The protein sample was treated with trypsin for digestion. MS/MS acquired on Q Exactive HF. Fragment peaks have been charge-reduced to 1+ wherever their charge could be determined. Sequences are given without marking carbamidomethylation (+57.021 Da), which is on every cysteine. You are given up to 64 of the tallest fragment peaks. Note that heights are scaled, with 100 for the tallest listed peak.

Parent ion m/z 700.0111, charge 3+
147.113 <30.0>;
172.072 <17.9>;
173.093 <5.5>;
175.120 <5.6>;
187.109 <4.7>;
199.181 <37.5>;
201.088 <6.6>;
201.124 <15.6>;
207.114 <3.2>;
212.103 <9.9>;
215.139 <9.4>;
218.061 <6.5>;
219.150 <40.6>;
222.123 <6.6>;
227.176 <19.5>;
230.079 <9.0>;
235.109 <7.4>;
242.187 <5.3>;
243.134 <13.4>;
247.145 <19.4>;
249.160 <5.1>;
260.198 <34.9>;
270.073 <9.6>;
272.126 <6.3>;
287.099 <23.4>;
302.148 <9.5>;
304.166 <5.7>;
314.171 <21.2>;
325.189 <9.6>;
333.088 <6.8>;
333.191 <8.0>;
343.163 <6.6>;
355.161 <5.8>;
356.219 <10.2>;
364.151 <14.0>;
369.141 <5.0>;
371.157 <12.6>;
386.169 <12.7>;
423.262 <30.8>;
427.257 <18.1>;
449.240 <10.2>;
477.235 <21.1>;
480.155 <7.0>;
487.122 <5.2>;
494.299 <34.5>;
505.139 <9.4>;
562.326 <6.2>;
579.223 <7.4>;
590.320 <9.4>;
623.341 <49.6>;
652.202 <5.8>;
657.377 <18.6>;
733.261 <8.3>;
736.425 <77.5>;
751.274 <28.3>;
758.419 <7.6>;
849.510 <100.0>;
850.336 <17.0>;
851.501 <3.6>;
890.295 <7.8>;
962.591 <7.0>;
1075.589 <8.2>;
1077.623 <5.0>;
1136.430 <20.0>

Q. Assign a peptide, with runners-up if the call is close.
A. VFGCDGDVGNDILIEAYLK (confidence 0.99)

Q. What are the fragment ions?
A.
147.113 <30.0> y1;
172.072 <17.9> int. GN;
173.093 <5.5> int. EA-CO;
175.120 <5.6> ?;
187.109 <4.7> ?;
199.181 <37.5> int. IL-CO;
201.088 <6.6> int. EA;
201.124 <15.6> ?;
207.114 <3.2> int. AY-CO;
212.103 <9.9> ?;
215.139 <9.4> int. IE-CO;
218.061 <6.5> int. GC;
219.150 <40.6> a2;
222.123 <6.6> ?;
227.176 <19.5> int. IL;
230.079 <9.0> int. ND;
235.109 <7.4> int. AY;
242.187 <5.3> y2-H2O;
243.134 <13.4> int. IE;
247.145 <19.4> b2;
249.160 <5.1> ?;
260.198 <34.9> y2;
270.073 <9.6> ?;
272.126 <6.3> int. GDV;
287.099 <23.4> int. GND;
302.148 <9.5> ?;
304.166 <5.7> b3;
314.171 <21.2> int. IEA;
325.189 <9.6> ?;
333.088 <6.8> int. GCD;
333.191 <8.0> ?;
343.163 <6.6> int. NDI;
355.161 <5.8> ?;
356.219 <10.2> int. LIE;
364.151 <14.0> int. EAY;
369.141 <5.0> ?;
371.157 <12.6> ?;
386.169 <12.7> int. DVGN;
423.262 <30.8> y3;
427.257 <18.1> int. LIEA;
449.240 <10.2> ?;
477.235 <21.1> int. IEAY;
480.155 <7.0> int. FGCD;
487.122 <5.2> ?;
494.299 <34.5> y4;
505.139 <9.4> ?;
562.326 <6.2> ?;
579.223 <7.4> b5;
590.320 <9.4> ?;
623.341 <49.6> y5;
652.202 <5.8> ?;
657.377 <18.6> ?;
733.261 <8.3> b7-H2O;
736.425 <77.5> y6;
751.274 <28.3> b7;
758.419 <7.6> ?;
849.510 <100.0> y7;
850.336 <17.0> b8;
851.501 <3.6> ?;
890.295 <7.8> ?;
962.591 <7.0> y8;
1075.589 <8.2> ?;
1077.623 <5.0> y9;
1136.430 <20.0> b11

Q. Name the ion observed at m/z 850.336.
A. mz=850.336; ion=b8; description=the first 8 residues (VFGCDGDV), charge 1+

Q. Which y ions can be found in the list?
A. y1, y2, y3, y4, y5, y6, y7, y8 and y9.